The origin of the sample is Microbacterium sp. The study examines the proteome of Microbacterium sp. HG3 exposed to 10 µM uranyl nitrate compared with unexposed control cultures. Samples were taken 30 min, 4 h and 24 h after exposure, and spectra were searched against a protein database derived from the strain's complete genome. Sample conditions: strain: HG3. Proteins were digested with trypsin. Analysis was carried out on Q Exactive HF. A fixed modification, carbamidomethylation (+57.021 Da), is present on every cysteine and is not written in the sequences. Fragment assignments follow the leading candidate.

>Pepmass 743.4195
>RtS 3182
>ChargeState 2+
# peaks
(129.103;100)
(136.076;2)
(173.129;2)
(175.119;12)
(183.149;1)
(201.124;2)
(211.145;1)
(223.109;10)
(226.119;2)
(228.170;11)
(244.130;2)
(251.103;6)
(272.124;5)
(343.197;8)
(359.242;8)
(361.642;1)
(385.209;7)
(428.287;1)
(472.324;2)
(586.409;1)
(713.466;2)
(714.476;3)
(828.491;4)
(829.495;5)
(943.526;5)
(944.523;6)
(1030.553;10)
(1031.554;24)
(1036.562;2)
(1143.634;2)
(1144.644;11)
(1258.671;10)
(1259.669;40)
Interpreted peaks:
* 175.119 = y1 +R
* 359.242 = y3 +AL
* 472.324 = y4 +I
* 713.466 = y6 +QL
* 828.491 = y7 +D
* 943.526 = y8 +D
* 1030.553 = y9 +S
* 1143.634 = y10 +L
* 1258.671 = y11 +D
* 228.170 = b2 +VK
* 343.197 = b3 +D
* 211.145 = b2-NH3
Proposed peptide: VKDLSDDQLIALR - confident
PTMs: none
Monoisotopic mass: 1484.8199 Da
Explained intensity: 24%
Bond coverage: 9 of 12
Source protein: 30S ribosomal protein S13 (rpsM, A0ACD4B4K8)
Protein positions: 45-57
Neutral mass: 1484.824 Da